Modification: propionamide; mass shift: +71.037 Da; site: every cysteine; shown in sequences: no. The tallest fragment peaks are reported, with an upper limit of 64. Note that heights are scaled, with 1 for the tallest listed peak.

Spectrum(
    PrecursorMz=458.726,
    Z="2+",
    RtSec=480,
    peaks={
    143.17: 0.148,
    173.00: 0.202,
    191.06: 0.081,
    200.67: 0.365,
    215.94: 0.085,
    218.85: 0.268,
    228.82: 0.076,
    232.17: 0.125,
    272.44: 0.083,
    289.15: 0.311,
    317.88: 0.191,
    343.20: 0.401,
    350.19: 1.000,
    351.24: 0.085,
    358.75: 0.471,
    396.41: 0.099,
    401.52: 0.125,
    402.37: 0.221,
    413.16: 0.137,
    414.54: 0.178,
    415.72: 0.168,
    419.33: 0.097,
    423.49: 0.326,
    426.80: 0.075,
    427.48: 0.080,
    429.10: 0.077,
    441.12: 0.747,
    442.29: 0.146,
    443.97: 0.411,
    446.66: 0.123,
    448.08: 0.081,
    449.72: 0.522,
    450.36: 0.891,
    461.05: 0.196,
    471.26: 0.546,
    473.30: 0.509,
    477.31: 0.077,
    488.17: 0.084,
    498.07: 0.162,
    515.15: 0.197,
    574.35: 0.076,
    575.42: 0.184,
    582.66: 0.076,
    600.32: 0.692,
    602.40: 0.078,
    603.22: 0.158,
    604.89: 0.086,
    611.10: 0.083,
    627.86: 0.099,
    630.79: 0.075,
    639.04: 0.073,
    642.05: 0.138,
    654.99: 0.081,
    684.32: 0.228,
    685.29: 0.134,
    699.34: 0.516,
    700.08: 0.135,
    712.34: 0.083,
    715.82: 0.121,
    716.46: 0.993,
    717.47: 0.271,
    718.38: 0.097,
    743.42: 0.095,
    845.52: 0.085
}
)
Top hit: AENEAINR, 99%
Mods: none
Calculated monoisotopic mass: 915.4410 Da
Matched intensity: 31%
Bonds covered: 6 of 7
Protein: Phosphatidylglycerol lysyltransferase domain-containing protein (Defa_07190, A0ABQ0E6L7)
Location: 187-194
Observed mass: 915.437 Da
Stretches of unproven order: N7-R8
Interpreted peaks:
- a2+, 173.00
- y2+, 289.15
- y6++, 358.75
- y3+, 402.37
- y7++, 423.49
- b4+, 443.97
- prec-H2O++, 449.72
- y4+, 473.30
- b5+, 515.15
- y5+, 602.40
- y6+, 716.46
- y6+ 13C, 717.47
- y7+, 845.52

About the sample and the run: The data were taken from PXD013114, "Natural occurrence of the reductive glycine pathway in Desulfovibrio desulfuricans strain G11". Taxon: Desulfovibrio falkowii. Conditions of this sample: strain: G11 (DSM 7057); material: cells; medium: heterotrophic (acetate/H2/CO2/sulphate); time: late exponential phase. Protein cleavage by trypsin. Spectra from LTQ Orbitrap, fragmentation method CID. Fragment masses are of low resolution, good to about 0.5 m/z.